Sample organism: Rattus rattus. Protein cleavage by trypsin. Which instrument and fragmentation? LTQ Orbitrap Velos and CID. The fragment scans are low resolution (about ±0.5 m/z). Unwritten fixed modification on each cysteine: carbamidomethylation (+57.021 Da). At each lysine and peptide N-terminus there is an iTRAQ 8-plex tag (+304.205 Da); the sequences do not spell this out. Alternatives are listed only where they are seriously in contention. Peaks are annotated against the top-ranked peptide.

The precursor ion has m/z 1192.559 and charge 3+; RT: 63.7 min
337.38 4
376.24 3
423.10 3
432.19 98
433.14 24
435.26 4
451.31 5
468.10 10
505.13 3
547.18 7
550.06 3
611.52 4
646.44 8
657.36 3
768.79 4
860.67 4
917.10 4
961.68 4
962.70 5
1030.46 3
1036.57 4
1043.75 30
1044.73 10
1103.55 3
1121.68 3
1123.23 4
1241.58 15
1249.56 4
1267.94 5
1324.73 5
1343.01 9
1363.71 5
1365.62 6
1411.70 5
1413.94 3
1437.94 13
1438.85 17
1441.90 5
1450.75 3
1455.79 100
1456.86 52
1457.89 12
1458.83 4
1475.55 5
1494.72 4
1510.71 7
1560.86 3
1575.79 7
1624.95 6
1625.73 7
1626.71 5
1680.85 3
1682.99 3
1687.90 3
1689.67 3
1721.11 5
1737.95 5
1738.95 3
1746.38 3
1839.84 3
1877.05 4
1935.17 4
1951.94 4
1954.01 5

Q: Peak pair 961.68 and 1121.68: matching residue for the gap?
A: For a gap of 160.00, the match is cysteine (C) with carbamidomethylation, with residue mass 160.03.

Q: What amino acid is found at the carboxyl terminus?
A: R, that is, arginine.

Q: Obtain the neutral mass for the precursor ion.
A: The expression (m/z − 1.00728) × 3 evaluates to 3574.655 Da.

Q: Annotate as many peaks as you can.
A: y4 = 432.19; y5 = 547.18; y6 = 646.44; y9 = 961.68; y10 = 1121.68; y11 = 1249.56; y12 = 1363.71; y13 = 1510.71; b1 = 468.10; b6 = 1043.75; b8 = 1241.58; b9 = 1343.01; b10 = 1455.79; b12 = 1680.85; b15 = 1951.94; y10-H2O = 1103.55; b9-H2O = 1324.73; b10-H2O = 1437.94; b10-NH3 = 1438.85; y4 iso1 = 433.14; b6 iso1 = 1044.73; b10 iso1 = 1456.86

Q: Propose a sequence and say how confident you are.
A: YALDEM(+15.99)PTTLPQGTINM(+15.99)NQCTDVVDGEAR
Chance of being right: 99%

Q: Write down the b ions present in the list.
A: b1, b6, b8, b9, b10, b12 and b15.

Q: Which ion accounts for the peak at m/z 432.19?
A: The ion y4 gives the peak at m/z 432.19; it corresponds to the last 4 residues (GEAR), charge 1+.